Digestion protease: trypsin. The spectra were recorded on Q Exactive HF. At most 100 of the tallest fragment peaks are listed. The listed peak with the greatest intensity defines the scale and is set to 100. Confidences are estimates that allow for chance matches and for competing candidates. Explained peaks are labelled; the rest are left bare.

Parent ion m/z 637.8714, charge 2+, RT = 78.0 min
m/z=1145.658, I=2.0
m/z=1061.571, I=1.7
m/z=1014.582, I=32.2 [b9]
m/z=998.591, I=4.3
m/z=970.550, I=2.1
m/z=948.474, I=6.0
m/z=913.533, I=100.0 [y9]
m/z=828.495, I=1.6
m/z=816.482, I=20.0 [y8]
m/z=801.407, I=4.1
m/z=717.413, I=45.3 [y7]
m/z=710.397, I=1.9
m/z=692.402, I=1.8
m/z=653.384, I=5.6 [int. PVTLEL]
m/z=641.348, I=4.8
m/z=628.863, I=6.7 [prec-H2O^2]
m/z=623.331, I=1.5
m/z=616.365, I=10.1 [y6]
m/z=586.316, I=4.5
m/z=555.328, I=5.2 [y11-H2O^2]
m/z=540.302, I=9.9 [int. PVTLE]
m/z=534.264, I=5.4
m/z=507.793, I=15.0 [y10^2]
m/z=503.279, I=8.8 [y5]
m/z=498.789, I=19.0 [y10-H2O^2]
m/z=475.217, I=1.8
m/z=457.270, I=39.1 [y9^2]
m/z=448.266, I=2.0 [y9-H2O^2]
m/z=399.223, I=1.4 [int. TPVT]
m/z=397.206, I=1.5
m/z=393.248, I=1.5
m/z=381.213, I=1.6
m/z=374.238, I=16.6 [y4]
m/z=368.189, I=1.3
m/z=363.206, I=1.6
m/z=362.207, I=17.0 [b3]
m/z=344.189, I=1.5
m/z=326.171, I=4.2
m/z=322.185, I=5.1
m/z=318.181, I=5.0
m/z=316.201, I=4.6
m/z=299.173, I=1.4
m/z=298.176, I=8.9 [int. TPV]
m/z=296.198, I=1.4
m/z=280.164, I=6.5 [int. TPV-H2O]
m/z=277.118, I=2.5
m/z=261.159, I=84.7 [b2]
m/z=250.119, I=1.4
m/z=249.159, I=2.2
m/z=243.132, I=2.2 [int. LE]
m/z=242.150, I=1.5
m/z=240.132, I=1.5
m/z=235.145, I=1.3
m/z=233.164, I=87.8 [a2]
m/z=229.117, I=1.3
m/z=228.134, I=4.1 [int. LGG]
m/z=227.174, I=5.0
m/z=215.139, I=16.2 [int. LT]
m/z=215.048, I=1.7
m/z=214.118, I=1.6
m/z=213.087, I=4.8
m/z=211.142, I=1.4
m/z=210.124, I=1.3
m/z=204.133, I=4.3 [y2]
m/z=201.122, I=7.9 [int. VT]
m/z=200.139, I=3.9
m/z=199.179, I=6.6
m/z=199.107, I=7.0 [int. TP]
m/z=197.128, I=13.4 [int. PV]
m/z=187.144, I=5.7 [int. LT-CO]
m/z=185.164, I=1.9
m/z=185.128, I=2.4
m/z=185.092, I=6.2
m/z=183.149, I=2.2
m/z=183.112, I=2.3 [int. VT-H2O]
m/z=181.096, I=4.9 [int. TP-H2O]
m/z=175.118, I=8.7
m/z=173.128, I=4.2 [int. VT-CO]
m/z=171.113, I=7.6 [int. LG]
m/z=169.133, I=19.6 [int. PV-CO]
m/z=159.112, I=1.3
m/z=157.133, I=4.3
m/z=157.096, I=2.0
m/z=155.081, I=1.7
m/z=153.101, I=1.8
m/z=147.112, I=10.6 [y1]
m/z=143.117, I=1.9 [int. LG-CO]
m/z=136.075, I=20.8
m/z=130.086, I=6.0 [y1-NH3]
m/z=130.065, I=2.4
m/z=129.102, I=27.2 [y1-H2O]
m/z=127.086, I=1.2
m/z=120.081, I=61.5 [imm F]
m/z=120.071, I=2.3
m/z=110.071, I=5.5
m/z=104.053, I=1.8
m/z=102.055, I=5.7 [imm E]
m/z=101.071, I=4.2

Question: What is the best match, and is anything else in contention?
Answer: FLTPVTLELGGK
Estimated confidence: 99%

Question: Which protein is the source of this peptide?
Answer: Aldehyde dehydrogenase domain-containing protein (100113596, A0A7M7QFQ1), residues 358 to 369.

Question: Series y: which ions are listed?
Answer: y1, y2, y4, y5, y6, y7, y8, y9 and y10.